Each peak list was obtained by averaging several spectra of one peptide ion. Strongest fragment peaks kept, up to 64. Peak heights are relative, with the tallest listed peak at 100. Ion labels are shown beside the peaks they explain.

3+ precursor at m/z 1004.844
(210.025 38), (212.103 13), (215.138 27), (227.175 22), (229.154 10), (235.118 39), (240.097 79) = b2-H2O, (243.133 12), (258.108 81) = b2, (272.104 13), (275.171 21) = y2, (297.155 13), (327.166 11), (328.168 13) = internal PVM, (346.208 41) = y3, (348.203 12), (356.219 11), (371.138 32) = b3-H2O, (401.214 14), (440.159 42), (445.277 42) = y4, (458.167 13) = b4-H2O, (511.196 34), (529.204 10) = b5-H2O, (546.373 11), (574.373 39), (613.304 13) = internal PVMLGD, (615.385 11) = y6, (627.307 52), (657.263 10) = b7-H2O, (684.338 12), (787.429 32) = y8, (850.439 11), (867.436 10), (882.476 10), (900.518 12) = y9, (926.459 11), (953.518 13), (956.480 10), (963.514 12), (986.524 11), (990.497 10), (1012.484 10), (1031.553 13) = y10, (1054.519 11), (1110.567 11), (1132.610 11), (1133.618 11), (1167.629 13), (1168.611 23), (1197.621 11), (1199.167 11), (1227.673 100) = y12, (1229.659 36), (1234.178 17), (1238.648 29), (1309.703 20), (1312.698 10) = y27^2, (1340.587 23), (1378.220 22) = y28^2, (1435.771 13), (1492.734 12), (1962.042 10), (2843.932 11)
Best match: EQMSAAGF(+0.98)TLAGADHAIIPVMLGDAVVAQK [high]
Modifications: deamidation on F8; Molecular formula: C132H214N34O42S2; Theoretical neutral mass: 3011.5096 Da; Matched intensity: 41%; Protein: 2-amino-3-ketobutyrate coenzyme A ligase (kbl, P0AB77); Position in protein: 311-340; Species: Escherichia coli

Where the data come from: Sample source (organism): Escherichia coli. Fragmentation type: HCD.